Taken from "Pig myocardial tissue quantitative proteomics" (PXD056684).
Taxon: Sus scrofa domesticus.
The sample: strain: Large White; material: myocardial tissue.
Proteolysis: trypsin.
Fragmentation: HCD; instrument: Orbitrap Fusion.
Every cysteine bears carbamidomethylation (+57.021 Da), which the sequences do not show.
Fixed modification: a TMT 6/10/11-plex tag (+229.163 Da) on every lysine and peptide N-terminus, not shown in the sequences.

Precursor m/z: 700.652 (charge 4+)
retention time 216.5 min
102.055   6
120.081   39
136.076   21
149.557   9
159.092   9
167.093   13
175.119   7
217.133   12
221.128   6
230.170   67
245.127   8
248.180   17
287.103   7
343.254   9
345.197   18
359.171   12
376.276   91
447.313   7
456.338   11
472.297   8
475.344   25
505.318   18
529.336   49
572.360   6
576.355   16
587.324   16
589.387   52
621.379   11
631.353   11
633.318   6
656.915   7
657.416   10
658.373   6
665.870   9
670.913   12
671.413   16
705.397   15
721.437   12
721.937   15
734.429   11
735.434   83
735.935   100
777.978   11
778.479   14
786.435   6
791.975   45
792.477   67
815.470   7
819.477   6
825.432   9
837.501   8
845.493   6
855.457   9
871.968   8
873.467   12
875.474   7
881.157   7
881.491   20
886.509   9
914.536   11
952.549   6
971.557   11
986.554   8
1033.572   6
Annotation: -
Interpretation: none found